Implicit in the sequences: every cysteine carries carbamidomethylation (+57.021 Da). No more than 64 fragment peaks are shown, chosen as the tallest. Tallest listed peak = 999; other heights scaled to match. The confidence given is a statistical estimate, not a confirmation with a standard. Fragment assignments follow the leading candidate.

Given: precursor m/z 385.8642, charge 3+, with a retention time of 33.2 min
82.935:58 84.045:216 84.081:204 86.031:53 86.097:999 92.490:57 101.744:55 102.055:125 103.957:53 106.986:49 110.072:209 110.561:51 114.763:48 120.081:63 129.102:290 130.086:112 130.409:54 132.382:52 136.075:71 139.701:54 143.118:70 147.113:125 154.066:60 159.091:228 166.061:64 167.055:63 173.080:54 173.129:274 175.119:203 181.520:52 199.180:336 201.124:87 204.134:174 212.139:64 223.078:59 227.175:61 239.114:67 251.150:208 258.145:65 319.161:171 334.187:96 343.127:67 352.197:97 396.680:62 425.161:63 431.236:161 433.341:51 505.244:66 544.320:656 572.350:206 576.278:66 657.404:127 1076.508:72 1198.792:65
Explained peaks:
* 147.113 = y1
* 204.134 = y2
* 319.161 = y3
* 505.244 = y4
* 576.278 = y5
* 251.150 = b2
* 352.197 = b3
* 129.102 = y1-18
* 130.086 = y1-17
* 334.187 = b3-18
* 84.045 = imm. E-18
* 84.081 = imm. K-17
* 86.097 = imm. L/I
* 102.055 = imm. E
* 110.072 = imm. H
* 159.091 = imm. W
Putative peptide: IHTVEAWDGK (0.99)
Modifications: none; Calculated mass: 1154.5720 Da; Intensity explained: 47%; Bonds covered: 7 of 9

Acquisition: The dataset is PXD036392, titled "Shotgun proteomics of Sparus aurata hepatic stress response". Sample organism: Sparus aurata. Recorded for this sample: material: liver; trial: net handling; time: 45 days. The proteins had been digested by trypsin. Recorded on Q Exactive.